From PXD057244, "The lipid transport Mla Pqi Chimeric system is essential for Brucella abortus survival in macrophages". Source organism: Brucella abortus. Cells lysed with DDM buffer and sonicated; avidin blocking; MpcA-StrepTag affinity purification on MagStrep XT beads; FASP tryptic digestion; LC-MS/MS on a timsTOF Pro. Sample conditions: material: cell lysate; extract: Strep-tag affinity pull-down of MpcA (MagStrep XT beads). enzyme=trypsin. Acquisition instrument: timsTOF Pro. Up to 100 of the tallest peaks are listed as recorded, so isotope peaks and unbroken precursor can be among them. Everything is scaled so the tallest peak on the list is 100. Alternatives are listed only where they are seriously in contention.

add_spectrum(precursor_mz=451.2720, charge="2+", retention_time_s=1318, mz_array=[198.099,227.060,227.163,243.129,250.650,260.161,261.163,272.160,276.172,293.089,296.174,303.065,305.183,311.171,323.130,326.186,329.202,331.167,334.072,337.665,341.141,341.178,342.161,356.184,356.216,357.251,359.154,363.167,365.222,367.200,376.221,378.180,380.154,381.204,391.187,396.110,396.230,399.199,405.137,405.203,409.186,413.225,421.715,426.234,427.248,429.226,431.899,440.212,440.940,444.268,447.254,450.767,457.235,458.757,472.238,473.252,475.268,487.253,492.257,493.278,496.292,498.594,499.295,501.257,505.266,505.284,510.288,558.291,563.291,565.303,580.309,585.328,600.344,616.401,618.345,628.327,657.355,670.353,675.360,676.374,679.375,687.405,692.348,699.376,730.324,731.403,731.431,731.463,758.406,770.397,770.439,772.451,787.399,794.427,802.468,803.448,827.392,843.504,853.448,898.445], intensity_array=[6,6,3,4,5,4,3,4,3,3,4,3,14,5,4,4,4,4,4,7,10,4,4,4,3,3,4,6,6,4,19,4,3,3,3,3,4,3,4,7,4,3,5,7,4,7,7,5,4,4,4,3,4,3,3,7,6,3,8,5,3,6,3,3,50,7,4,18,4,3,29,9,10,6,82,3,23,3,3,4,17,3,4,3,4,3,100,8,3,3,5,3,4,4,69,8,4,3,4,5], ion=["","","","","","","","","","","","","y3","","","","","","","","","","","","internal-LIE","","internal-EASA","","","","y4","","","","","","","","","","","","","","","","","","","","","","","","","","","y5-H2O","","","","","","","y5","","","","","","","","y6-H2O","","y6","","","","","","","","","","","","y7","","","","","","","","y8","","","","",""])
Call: VALIEASAK
Estimated probability: 99%
PTMs: none
Molecular formula: C40H72N10O13
Precursor error: +1.6 ppm
Backbone bonds with an ion: 6 of 8
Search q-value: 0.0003
Source protein: Phosphopantetheine adenylyltransferase (coaD, Q57D42)
Species: Brucella abortus
Order taken from the database: S7-K9